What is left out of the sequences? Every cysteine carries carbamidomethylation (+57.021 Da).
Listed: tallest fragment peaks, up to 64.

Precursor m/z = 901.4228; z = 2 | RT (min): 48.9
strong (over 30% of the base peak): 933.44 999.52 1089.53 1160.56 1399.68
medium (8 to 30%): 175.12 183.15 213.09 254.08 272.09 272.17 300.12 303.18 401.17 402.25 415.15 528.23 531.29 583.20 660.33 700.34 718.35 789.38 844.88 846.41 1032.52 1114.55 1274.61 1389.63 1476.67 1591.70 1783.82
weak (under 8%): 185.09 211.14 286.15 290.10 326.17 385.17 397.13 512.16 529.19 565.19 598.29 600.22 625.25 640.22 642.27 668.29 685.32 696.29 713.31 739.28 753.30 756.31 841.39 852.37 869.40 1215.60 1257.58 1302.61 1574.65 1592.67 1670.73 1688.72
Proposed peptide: LPDSDNAGVSWEEVQR
Chance of being right: 0.99
Formula: C76H116N22O29
Calculated monoisotopic mass: 1800.8279 Da
Share of listed intensity explained: 67%
Order not fixed by the main ion series: none
Ion assignments: 175.12: y1, 183.15: a2, 185.09: internal PD-CO, 211.14: b2, 213.09: internal PD, 286.15: y2-NH3, 300.12: internal PDS, 303.18: y2, 326.17: b3, 402.25: y3, 415.15: internal PDSD, 528.23: b5, 529.19: internal PDSDN, 531.29: y4, 625.25: b6-NH3, 642.27: b6, 660.33: y5, 685.32: a7, 696.29: b7-NH3, 713.31: b7, 753.30: b8-NH3, 844.88: y15++, 846.41: y6, 852.37: b9-NH3, 869.40: b9, 933.44: y7, 1032.52: y8, 1089.53: y9, 1160.56: y10, 1257.58: y11-NH3, 1274.61: y11, 1389.63: y12, 1476.67: y13, 1591.70: y14, 1670.73: y15-H2O

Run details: Sample from Sordaria macrospora. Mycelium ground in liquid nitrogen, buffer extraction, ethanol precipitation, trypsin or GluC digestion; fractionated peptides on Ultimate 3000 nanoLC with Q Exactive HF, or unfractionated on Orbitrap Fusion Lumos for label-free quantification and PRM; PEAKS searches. The sample: strain: R19027 (wild type); genotype: wild type; genome: PRJNA391581; material: mycelium; time: 7 days; medium: BMM liquid medium; method: trypsin digestion, pH 8. Proteins were cut into peptides with trypsin.